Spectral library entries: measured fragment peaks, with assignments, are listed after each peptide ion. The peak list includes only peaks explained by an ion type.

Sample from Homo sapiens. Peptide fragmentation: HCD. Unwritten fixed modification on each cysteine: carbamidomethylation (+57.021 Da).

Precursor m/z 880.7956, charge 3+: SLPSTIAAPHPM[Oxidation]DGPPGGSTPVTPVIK
129.1023 = 11 <y1-H2O>; 147.1130 = 13 <y1>; 157.0972 = 19 <internal PS-CO>; 167.0814 = 10 <internal PS-H2O>; 169.1336 = 17 <internal PV-CO>; 173.1280 = 100 <a2>; 185.0922 = 20 <internal PS>; 187.1444 = 12 <internal TI-CO>; 197.1280 = 31 <internal PV>; 201.1237 = 11 <b2>;
215.1389 = 9 <internal TI>; 235.1191 = 16 <internal PH>; 260.1964 = 24 <y2>; 268.1288 = 56 <internal PST-H2O>; 286.1391 = 26 <internal PST>; 298.1752 = 27 <b3>; 310.2130 = 11 <internal PVI>; 373.2085 = 8 <internal STIA>; 399.2240 = 13 <internal LPST>; 456.3162 = 74 <y4>;
468.2453 = 8 <b5-H2O>; 470.2590 = 14 <internal PSTIA>; 541.2962 = 9 <internal PSTIAA>; 557.3621 = 27 <y5>; 625.3597 = 18 <y13(2+)>; 753.4839 = 36 <y7>; 801.4231 = 14 <y17-CH4SO(2+)>; 833.4205 = 13 <y17(2+)>; 833.9250 = 17 <y17(2+) iso1>; 1021.5209 = 21 <y21(2+)>;
1022.0244 = 31 <y21(2+) iso1>; 1055.5961 = 12 <y11>; 1078.0527 = 18 <y22(2+)>; 1128.5698 = 13 <y23(2+)>; 1129.0747 = 20 <y23(2+) iso1>; 1152.6600 = 25 <y12>; 1172.0818 = 15 <y24(2+)>; 1249.6917 = 17 <y13>; 1306.7115 = 22 <y14>
Confidence: 99%

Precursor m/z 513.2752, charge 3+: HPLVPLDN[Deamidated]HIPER
110.0712 = 100 <immonium H>; 158.0918 = 3 <y1-NH3>; 175.1184 = 24 <y1>; 183.1486 = 24 <internal PL-CO>; 211.1433 = 39 <internal PL>; 223.1554 = 3 <internal HI-CO>; 225.0973 = 5 <internal N[Deamidated]H-CO>; 235.1181 = 20 <b2>; 251.1504 = 3 <internal HI>; 253.0931 = 3 <internal N[Deamidated]H>;
310.2112 = 9 <internal PLV>; 326.1780 = 11 <y5(2+)>; 330.1916 = 12 <b3-H2O>; 383.2045 = 3 <y3-H2O>; 383.6951 = 3 <y6(2+)>; 384.1882 = 4 <y3-NH3>; 401.2129 = 50 <y3>; 429.2604 = 6 <b4-H2O>; 447.2697 = 13 <b4>; 503.7579 = 8 <b9-H2O(2+)>;
507.2745 = 3 <prec-H2O(3+)>; 537.2740 = 7 <y9-H2O(2+)>; 546.2769 = 12 <y9(2+)>; 578.2551 = 3 <internal PLDN[Deamidated]H>; 595.8141 = 3 <y10(2+)>; 651.3546 = 15 <y5>; 754.4214 = 4 <b7-H2O>; 766.3804 = 7 <y6>; 869.4523 = 4 <b8-H2O>; 881.4079 = 5 <y7>;
1073.5359 = 3 <y9-H2O>; 1091.5466 = 9 <y9>
Confidence: 99%

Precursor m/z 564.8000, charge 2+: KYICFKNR
101.1078 = 9 <a1>; 120.0810 = 32 <immonium F>; 136.0759 = 100 <immonium Y>; 158.0924 = 11 <y1-NH3>; 175.1190 = 42 <y1>; 289.1615 = 13 <y2>; 556.2887 = 10 <prec-NH3(2+)>; 724.3600 = 27 <y5>; 837.4366 = 49 <y6>; 1000.4976 = 31 <y7>
Confidence: 99%